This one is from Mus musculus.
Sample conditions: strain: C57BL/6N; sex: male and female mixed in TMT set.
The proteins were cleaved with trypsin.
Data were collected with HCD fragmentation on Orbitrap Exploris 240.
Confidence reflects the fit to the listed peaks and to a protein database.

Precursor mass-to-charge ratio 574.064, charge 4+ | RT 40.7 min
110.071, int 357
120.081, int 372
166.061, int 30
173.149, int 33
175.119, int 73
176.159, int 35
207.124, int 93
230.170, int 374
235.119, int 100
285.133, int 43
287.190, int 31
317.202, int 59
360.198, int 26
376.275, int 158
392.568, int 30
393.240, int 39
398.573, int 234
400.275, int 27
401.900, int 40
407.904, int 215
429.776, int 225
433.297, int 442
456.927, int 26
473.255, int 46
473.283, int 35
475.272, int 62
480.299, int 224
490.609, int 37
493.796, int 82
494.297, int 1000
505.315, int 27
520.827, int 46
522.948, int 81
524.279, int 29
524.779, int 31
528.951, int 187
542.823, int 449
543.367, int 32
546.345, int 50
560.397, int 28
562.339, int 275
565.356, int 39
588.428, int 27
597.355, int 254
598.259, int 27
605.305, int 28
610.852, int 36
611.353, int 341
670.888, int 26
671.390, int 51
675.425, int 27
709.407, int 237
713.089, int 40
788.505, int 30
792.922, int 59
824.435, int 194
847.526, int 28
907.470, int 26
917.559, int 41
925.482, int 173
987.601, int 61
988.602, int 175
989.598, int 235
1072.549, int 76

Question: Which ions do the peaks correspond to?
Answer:
110.071	imm H
120.081	imm F
207.124	internal-PH-28
230.170	intact tag
235.119	internal-PH
285.133	internal-HF
317.202	b1
376.275	y1
407.904	b7^3+
429.776	b4^2+
433.297	y2
456.927	b8^3+
490.609	b9^3+
494.297	b5^2+
528.951	b10^3+
542.823	b6^2+
562.339	y3
598.259	internal-PHFTD
605.305	y8^2+
611.353	b7^2+
671.390	internal-PSK(+229.16)E
709.407	y4
792.922	b10^2+
824.435	y5
907.470	y6-18
925.482	y6
1072.549	y7

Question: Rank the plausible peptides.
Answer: (+229.16)-SPSK(+229.16)EPHFTDFEGK(+229.16) (99%)

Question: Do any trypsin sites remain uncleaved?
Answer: Total missed: 1 (after K4).

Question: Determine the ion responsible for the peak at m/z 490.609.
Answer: What appears at m/z 490.609 is b9^3+, namely the first 9 residues (SPSKEPHFT), charge 3+.